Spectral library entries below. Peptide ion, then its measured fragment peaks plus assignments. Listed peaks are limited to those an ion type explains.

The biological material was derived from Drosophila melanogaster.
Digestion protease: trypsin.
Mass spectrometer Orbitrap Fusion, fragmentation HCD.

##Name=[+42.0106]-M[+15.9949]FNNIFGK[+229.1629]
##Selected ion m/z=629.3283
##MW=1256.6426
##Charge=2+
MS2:
120.081 | 18 [F immonium]
162.058 | 3 [a1]
190.053 | 46 [b1]
200.139 | 3 [int NI-CO]
201.098 | 1 [int NN-CO]
228.134 | 1 [int NI]
229.093 | 6 [int NN]
230.170 | 19 [whole tag]
234.124 | 4 [int FN-CO]
262.118 | 17 [int FN]
273.123 | 2 [b2-CH4SO]
337.121 | 3 [b2]
342.177 | 2 [int NNI]
376.161 | 11 [int FNN]
376.275 | 17 [y1]
387.166 | 3 [b3-CH4SO]
433.297 | 58 [y2]
451.164 | 2 [b3]
489.245 | 2 [int FNNI]
501.209 | 3 [b4-CH4SO]
548.181 | 4 [b4-NH3]
562.355 | 3 [y3-H2O]
565.207 | 6 [b4]
580.365 | 100 [y3]
614.293 | 4 [b5-CH4SO]
678.292 | 3 [b5]
693.449 | 17 [y4]
790.466 | 3 [y5-NH3]
807.493 | 9 [y5]
904.509 | 3 [y6-NH3]
921.535 | 3 [y6]
1051.577 | 2 [y7-NH3]
1068.603 | 2 [y7]
Reliability: firm

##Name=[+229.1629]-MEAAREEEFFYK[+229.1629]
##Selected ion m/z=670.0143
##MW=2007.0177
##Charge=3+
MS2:
120.081 | 36 [F immonium]
136.076 | 18 [Y immonium]
230.170 | 100 [whole tag]
333.216 | 10 [a1]
361.211 | 14 [b1]
376.276 | 55 [y1]
394.718 | 11 [b5^2]
450.726 | 5 [b6-NH3^2]
462.258 | 7 [a2]
490.254 | 25 [b2]
523.761 | 10 [b7^2]
533.295 | 4 [a3]
539.340 | 61 [y2]
561.291 | 26 [b3]
588.282 | 18 [b8^2]
632.328 | 22 [b4]
661.816 | 8 [b9^2]
662.318 | 11 [b9^2 isotope]
686.408 | 42 [y3]
735.352 | 9 [b10^2]
735.852 | 14 [b10^2 isotope]
759.894 | 8 [y10^2]
771.403 | 22 [b5-NH3]
824.416 | 5 [y11^2]
833.477 | 28 [y4]
900.446 | 19 [b6-NH3]
944.508 | 4 [y5-H2O]
962.520 | 12 [y5]
1029.488 | 11 [b7-NH3]
1091.561 | 5 [y6]
1092.565 | 6 [y6 isotope]
1158.530 | 13 [b8-NH3]
1175.557 | 4 [b8]
1220.603 | 6 [y7]
1221.607 | 6 [y7 isotope]
Reliability: firm

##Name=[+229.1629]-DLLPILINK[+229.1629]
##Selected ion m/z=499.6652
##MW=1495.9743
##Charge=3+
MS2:
183.149 | 5 [int LP-CO]
199.180 | 5 [int LL-CO]
211.144 | 3 [int LP]
227.175 | 1 [int LL]
230.170 | 15 [whole tag]
345.197 | 10 [b1]
376.275 | 19 [y1]
430.286 | 6 [a2]
458.281 | 31 [b2]
472.308 | 1 [y2-H2O]
473.291 | 8 [y2-NH3]
490.318 | 67 [y2]
543.370 | 7 [a3]
553.354 | 1 [b3-H2O]
571.365 | 100 [b3]
586.376 | 2 [y3-NH3]
603.402 | 36 [y3]
668.417 | 16 [b4]
699.459 | 1 [y4-NH3]
716.486 | 15 [y4]
753.506 | 10 [a5]
781.501 | 43 [b5]
829.571 | 1 [y5]
866.591 | 2 [a6]
894.586 | 9 [b6]
Reliability: firm

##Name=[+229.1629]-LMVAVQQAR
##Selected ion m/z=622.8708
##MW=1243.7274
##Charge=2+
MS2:
158.092 | 11 [y1-NH3]
171.113 | 2 [int VA]
175.119 | 42 [y1]
228.134 | 4 [int VQ]
229.130 | 9 [y2-NH3]
230.170 | 100 [whole tag]
231.116 | 2 [int MV]
246.156 | 5 [y2]
257.124 | 7 [int QQ]
299.171 | 3 [int AVQ]
302.153 | 5 [int MVA]
315.259 | 29 [a1]
328.161 | 3 [int QQA]
343.254 | 44 [b1]
357.188 | 6 [y3-NH3]
374.214 | 4 [y3]
401.222 | 3 [int MVAV]
427.230 | 3 [int AVQQ]
446.299 | 6 [a2]
474.295 | 37 [b2]
485.247 | 7 [y4-NH3]
502.273 | 6 [y4]
545.368 | 7 [a3]
573.363 | 40 [b3]
601.341 | 9 [y5]
613.867 | 2 [parent-H2O^2]
614.358 | 5 [parent-NH3^2]
616.406 | 3 [a4]
644.400 | 82 [b4]
655.353 | 2 [y6-NH3]
672.379 | 26 [y6]
715.474 | 5 [a5]
743.469 | 46 [b5]
771.448 | 30 [y7]
843.533 | 3 [a6]
871.528 | 24 [b6]
902.488 | 63 [y8]
999.586 | 8 [b7]
Reliability: firm

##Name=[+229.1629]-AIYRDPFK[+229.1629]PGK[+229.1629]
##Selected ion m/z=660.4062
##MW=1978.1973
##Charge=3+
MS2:
136.076 | 3 [Y immonium]
230.170 | 100 [whole tag]
273.212 | 11 [a1]
301.207 | 24 [b1]
367.232 | 4 [b4^2]
376.276 | 19 [y1]
386.297 | 5 [a2]
414.292 | 19 [b2]
424.745 | 38 [b5^2]
433.297 | 7 [y2]
444.308 | 7 [y4^2]
517.842 | 3 [y5^2]
530.350 | 86 [y3]
566.369 | 82 [y6^2]
566.870 | 92 [y6^2 isotope]
577.355 | 7 [b3]
602.387 | 19 [int PFK[+229.1629]]
654.732 | 14 [parent-NH3^3]
716.431 | 5 [b4-NH3]
716.922 | 6 [b8-NH3^2]
725.436 | 14 [b8^2]
733.456 | 7 [b4]
831.457 | 37 [b5-NH3]
840.006 | 3 [y10^2]
848.484 | 53 [b5]
887.610 | 6 [y4]
1092.603 | 3 [b7]
1093.605 | 4 [b7 isotope]
1131.730 | 17 [y6]
1132.733 | 19 [y6 isotope]
Reliability: firm

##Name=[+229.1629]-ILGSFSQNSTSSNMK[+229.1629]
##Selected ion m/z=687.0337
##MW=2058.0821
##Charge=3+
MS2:
120.081 | 22 [F immonium]
230.170 | 100 [whole tag]
315.259 | 20 [a1]
343.254 | 40 [b1]
376.276 | 63 [y1]
456.339 | 16 [b2]
507.316 | 29 [y2]
513.360 | 18 [b3]
572.397 | 12 [a4]
582.382 | 16 [b4-H2O]
600.392 | 74 [b4]
604.333 | 6 [y3-NH3]
621.359 | 24 [y3]
691.364 | 4 [y4-NH3]
708.392 | 30 [y4]
719.466 | 16 [a5]
729.450 | 10 [b5-H2O]
747.461 | 44 [b5]
778.396 | 5 [y5-NH3]
795.424 | 38 [y5]
806.499 | 5 [a6]
816.483 | 14 [b6-H2O]
834.493 | 28 [b6]
896.472 | 17 [y6]
934.557 | 6 [a7]
962.554 | 14 [b7]
983.504 | 9 [y7]
1076.595 | 7 [b8]
1097.546 | 5 [y8]
Reliability: firm